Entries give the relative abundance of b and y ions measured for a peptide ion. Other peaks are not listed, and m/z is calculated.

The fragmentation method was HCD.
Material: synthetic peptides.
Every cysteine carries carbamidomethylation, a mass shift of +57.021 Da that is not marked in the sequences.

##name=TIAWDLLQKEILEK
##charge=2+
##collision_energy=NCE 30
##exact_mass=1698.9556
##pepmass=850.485
m/z  int  ion
147.113  33  y_1
215.139  76  b_2
276.155  29  y_2
286.176  54  b_3
389.239  33  y_3
444.263  10  y_7 2+
472.255  8  b_4
502.324  15  y_4
557.348  8  y_9 2+
587.282  16  b_5
599.827  9  b_10 2+
614.861  13  y_10 2+
631.366  14  y_5
700.366  9  b_6
707.901  52  y_11 2+
743.419  100  y_12 2+
759.461  28  y_6
813.451  4  b_7
887.520  29  y_7
941.509  6  b_8
1000.604  35  y_8
1113.688  29  y_9
1198.647  23  b_10
1228.715  41  y_10
1311.731  15  b_11
1414.794  24  y_11
1424.815  8  b_12
1485.831  28  y_12

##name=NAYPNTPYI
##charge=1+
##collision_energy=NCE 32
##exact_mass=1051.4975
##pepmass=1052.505
m/z  int  ion
186.087  23  b_2
295.165  25  y_2
349.151  42  b_3
392.218  100  y_3
493.266  34  y_4
704.361  35  y_6
867.425  10  y_7

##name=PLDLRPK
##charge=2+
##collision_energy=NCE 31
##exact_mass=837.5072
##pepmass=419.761
m/z  int  ion
147.113  1  y_1
211.144  13  b_2
244.166  7  y_2
326.171  9  b_3
371.235  2  y_6 2+
400.267  4  y_3
513.351  74  y_4
595.356  3  b_5
628.378  100  y_5
741.462  66  y_6

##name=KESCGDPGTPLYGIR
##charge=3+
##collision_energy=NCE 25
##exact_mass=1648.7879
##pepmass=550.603
m/z  int  ion
175.119  3  y_1
258.145  1  b_2
339.132  2  b_6 2+
345.224  10  y_3
359.716  100  y_6 2+
387.658  3  b_7 2+
410.240  5  y_7 2+
416.169  4  b_8 2+
466.693  18  b_9 2+
487.277  8  y_9 2+
505.208  2  b_4
508.288  38  y_4
515.219  2  b_10 2+
562.229  2  b_5
621.372  18  y_5
677.256  53  b_6
718.425  80  y_6
774.309  1  b_7
819.472  3  y_7
831.330  24  b_8
876.494  2  y_8
932.378  37  b_9

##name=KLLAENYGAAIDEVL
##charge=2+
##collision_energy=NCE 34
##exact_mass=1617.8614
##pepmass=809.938
m/z  int  ion
132.102  11  y_1
231.170  27  y_2
242.186  3  b_2
355.270  9  b_3
416.732  3  b_7 2+
426.307  11  b_4
445.243  12  b_8 2+
480.761  15  b_9 2+
516.280  11  b_10 2+
555.350  16  b_5
572.822  1  b_11 2+
630.335  3  b_12 2+
669.393  10  b_6
744.391  1  b_14 2+
787.420  2  y_8
832.456  16  b_7
889.478  24  b_8
960.515  63  b_9
1031.552  100  b_10
1144.636  22  b_11
1259.663  23  b_12
1388.706  23  b_13

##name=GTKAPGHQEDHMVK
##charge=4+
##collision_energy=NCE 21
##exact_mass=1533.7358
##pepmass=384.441
m/z  int  ion
147.113  29  y_1
159.076  20  b_2
246.181  17  y_2
257.644  21  y_4 2+
315.157  27  y_5 2+
325.174  19  b_7 2+
341.161  5  b_10 3+
341.827  43  y_8 3+
358.208  17  b_4
377.222  26  y_3
379.679  36  y_6 2+
386.848  42  b_11 3+
389.204  6  b_8 2+
393.185  72  y_10 3+
416.865  47  y_11 3+
430.528  15  b_12 3+
453.725  8  b_9 2+
459.563  100  y_12 3+
463.551  6  b_13 3+
511.239  33  b_10 2+
512.237  7  y_8 2+
540.748  19  y_9 2+
579.768  39  b_11 2+
589.275  48  y_10 2+
624.793  22  y_11 2+
645.288  6  b_12 2+

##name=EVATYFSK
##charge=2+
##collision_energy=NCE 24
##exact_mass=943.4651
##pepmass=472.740
m/z  int  ion
147.113  9  y_1
229.118  23  b_2
234.145  35  y_2
272.642  2  y_4 2+
300.155  2  b_3
323.166  11  y_5 2+
358.684  26  y_6 2+
381.213  56  y_3
408.219  2  y_7 2+
544.277  91  y_4
645.324  60  y_5
716.361  100  y_6
815.430  2  y_7

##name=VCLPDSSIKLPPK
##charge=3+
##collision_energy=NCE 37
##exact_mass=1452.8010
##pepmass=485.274
m/z  int  ion
147.113  14  y_1
171.113  2  y_3 2+
244.166  41  y_2
260.106  37  b_2
341.218  100  y_3
373.190  4  b_3
435.276  4  y_8 2+
454.302  11  y_4
492.790  3  y_9 2+
541.316  31  y_10 2+
582.397  6  y_5
597.858  3  y_11 2+
695.481  4  y_6
782.513  5  y_7
869.545  10  y_8
984.572  11  y_9
1081.625  11  y_10

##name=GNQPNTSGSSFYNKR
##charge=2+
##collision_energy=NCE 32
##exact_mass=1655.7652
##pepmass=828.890
m/z  int  ion
172.072  21  b_2
175.119  15  y_1
300.130  18  b_3
303.214  6  y_2
397.183  2  b_4
417.257  7  y_3
523.257  2  y_9 2+
573.781  4  y_10 2+
580.320  10  y_4
612.274  3  b_6
630.802  9  y_11 2+
679.328  100  y_12 2+
699.306  3  b_7
727.389  5  y_5
743.358  3  y_13 2+
756.327  2  b_8
814.421  12  y_6
901.453  12  y_7
958.474  34  y_8
1045.506  39  y_9
1146.554  25  y_10
1260.597  16  y_11
1357.650  95  y_12

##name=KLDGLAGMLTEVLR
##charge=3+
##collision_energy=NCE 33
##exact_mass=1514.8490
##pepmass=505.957
m/z  int  ion
175.119  17  y_1
242.186  1  b_2
288.203  10  y_2
299.682  2  b_6 2+
309.184  7  y_5 2+
357.213  4  b_3
365.727  3  y_6 2+
387.271  32  y_3
414.235  2  b_4
500.778  3  b_10 2+
516.314  44  y_4
527.319  11  b_5
598.356  5  b_6
617.362  100  y_5
655.377  44  b_7
730.446  29  y_6
786.418  46  b_8
861.486  2  y_7
899.502  7  b_9
918.508  3  y_8

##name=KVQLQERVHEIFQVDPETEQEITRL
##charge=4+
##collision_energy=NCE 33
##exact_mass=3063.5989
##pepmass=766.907
m/z  int  ion
132.102  6  y_1
228.171  4  b_2
288.203  16  y_2
356.229  5  b_3
380.222  3  y_6 2+
389.251  37  y_3
416.567  5  b_10 3+
454.261  4  b_11 3+
495.267  4  y_8 2+
502.335  42  y_4
545.970  28  b_13 3+
559.825  10  b_9 2+
608.314  48  y_10 2+
617.336  23  b_15 3+
624.346  55  b_10 2+
631.377  48  y_5
680.888  64  b_11 2+
754.423  58  b_12 2+
759.436  50  y_6
818.452  74  b_13 2+
867.986  30  b_14 2+
882.516  4  b_7
888.479  29  y_7
925.500  100  b_15 2+
989.526  40  y_8
1038.547  12  b_17 2+
1118.569  11  y_9
1215.622  27  y_10
1217.622  8  b_20 2+
1330.649  4  y_11

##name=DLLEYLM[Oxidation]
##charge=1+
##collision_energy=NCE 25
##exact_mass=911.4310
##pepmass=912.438
m/z  int  ion
166.053  24  y_1
229.118  9  b_2
279.137  52  y_2
342.202  19  b_3
442.201  93  y_3
471.245  60  b_4
571.243  38  y_4
634.308  100  b_5
684.327  18  y_5
747.392  75  b_6

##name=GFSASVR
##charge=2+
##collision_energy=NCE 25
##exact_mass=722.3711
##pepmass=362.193
m/z  int  ion
175.119  5  y_1
205.097  15  b_2
260.148  1  y_5 2+
274.187  2  y_2
292.129  3  b_3
361.219  15  y_3
432.257  16  y_4
519.289  100  y_5